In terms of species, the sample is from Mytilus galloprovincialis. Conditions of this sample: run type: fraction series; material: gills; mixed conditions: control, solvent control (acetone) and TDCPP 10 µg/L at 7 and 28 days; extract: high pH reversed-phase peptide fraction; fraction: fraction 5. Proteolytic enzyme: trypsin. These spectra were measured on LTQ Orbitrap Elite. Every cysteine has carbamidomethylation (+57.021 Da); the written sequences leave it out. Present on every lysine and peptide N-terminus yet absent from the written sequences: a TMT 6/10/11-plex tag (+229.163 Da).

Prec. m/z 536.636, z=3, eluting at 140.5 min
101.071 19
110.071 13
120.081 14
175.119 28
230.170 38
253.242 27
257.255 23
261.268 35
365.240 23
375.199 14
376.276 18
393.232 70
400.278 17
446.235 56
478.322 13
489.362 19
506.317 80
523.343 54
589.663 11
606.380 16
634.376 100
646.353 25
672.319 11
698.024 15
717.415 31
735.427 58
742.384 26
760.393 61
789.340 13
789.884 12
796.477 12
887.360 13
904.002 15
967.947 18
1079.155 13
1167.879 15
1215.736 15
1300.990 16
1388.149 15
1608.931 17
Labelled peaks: b3 634.376, b2 506.317, b1 393.232, y7 760.393, b4 735.427, y4 446.235, tag ion 230.170, b4-H2O 717.415, y1 175.119, y7-H2O 742.384, y6 646.353, a1 365.240, Q immonium 101.071, a3 606.380, y3 375.199, a2 478.322
Match: YLQTLNSIAAER [almost certain, 99%]
Calculated monoisotopic mass: 1606.8882 Da; Matched intensity: 60%; Bond coverage: 9 of 11; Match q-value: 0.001; Neutral mass: 1606.886 Da; Order not fixed by the main ion series: S7-I8, A10-E11